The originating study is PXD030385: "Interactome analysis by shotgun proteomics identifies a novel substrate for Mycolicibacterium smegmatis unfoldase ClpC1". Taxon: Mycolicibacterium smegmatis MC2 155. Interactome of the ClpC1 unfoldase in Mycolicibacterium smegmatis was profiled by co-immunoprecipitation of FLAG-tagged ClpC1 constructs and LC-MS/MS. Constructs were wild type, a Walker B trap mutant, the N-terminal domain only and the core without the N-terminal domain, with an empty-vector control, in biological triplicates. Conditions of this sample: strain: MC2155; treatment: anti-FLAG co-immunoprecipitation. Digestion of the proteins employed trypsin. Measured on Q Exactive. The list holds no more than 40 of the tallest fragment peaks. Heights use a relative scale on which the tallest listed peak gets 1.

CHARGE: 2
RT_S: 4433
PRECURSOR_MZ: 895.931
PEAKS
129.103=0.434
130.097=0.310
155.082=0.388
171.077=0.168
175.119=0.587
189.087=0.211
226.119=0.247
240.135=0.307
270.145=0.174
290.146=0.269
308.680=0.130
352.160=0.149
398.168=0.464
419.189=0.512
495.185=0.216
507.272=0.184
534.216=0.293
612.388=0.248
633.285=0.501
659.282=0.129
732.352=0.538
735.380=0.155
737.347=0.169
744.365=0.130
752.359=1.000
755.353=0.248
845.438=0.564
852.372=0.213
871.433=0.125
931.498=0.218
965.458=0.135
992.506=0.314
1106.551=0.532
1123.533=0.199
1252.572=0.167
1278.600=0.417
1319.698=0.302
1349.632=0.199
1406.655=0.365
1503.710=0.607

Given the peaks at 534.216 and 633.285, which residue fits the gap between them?
A residue mass of 99.068, that of valine (V), matches the observed gap of 99.069.

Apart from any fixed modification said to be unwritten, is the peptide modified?
None to report.

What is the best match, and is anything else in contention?
1. TSVPGAGDNFLVVDEDR: secure

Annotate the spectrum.
155.08 -> int. PG; 171.08 -> b2-18; 175.12 -> y1; 189.09 -> b2; 226.12 -> int. PGA; 270.15 -> b3-18; 290.15 -> y2; 398.17 -> int. PGAGD; 419.19 -> y3; 534.22 -> y4; 633.29 -> y5; 732.35 -> y6; 752.36 -> y14^2; 845.44 -> y7; 992.51 -> y8; 1106.55 -> y9; 1278.60 -> y11; 1349.63 -> y12; 1406.66 -> y13; 1503.71 -> y14